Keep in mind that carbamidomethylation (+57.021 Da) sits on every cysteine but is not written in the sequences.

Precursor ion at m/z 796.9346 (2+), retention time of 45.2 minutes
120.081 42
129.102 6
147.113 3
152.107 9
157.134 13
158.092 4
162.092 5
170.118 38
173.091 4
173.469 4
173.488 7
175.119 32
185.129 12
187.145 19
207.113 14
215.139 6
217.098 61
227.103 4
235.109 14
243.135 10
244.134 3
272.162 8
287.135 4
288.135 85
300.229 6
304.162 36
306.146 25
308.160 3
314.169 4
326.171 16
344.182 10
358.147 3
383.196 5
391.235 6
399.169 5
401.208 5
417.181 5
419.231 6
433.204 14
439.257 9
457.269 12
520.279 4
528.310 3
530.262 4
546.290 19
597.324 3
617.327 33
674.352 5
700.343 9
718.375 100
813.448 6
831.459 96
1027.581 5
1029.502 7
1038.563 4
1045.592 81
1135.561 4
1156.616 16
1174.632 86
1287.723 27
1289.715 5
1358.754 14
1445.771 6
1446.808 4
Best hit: FSALEK(hib)LTALEER
Confidence: 90%
Other candidates: none
Molecular formula: C71H117N17O24
Precursor mass error: +5.6 ppm
Cleavages seen: 11 of 12
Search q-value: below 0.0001
Protein: Spectrin beta chain (Sptbn2, Q68FG2)
Residues: 2069-2081
Species: Mus musculus
Stretches of unproven order: F1-S2
What each peak is: 120.081 = imm(F); 157.134 = internal AL-CO; 158.092 = y1-NH3; 173.091 = internal TA; 175.119 = y1; 185.129 = internal AL; 187.145 = internal LT-CO; 207.113 = a2; 215.139 = internal LT; 217.098 = b2-H2O; 235.109 = b2; 243.135 = internal LE; 272.162 = internal SAL; 287.135 = y2-NH3; 288.135 = b3-H2O; 304.162 = y2; 306.146 = b3; 314.169 = internal ALE; 326.171 = internal EK(hib)-H2O; 344.182 = internal EK(hib); 391.235 = a4; 419.231 = b4; 433.204 = y3; 439.257 = internal LEK(hib)-H2O; 457.269 = internal LEK(hib); 530.262 = b5-H2O; 546.290 = y4; 617.327 = y5; 718.375 = y6; 813.448 = y7-H2O; 831.459 = y7; 1027.581 = y8-H2O; 1045.592 = y8; 1156.616 = y9-H2O; 1174.632 = y9; 1287.723 = y10; 1358.754 = y11

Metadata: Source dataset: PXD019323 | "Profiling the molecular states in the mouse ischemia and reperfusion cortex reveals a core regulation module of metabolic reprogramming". Species of origin: Mus musculus. Digested with trypsin. Tandem mass spectra were obtained on Q Exactive Plus by means of HCD fragmentation.